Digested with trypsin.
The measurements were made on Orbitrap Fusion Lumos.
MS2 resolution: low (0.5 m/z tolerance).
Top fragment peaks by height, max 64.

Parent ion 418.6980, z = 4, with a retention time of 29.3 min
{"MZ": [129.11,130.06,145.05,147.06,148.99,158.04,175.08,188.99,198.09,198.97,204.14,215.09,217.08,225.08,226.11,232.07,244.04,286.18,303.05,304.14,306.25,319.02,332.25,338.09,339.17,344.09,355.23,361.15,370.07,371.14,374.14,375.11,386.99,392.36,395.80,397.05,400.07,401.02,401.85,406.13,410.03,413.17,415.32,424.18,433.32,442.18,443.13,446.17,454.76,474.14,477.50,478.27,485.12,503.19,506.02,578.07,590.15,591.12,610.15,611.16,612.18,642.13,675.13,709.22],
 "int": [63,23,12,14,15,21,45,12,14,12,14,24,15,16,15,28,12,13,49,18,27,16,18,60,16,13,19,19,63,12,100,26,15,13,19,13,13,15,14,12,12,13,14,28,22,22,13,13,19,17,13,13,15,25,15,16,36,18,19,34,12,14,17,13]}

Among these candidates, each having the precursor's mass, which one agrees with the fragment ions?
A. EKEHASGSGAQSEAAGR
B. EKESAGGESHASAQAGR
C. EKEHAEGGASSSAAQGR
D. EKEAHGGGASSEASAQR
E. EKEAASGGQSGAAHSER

Result: A, EKEHASGSGAQSEAAGR.

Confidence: 0.99
Peak identities: y1-NH3 at 158.04, y1 at 175.08, y2-NH3 at 215.09, y2 at 232.07, y3 at 303.05, b7++ or b3-NH3 at 370.07, y4 at 374.14, y4 13C at 375.11, b9++ at 442.18, y5 at 503.19, y6 at 590.15, y6 13C at 591.12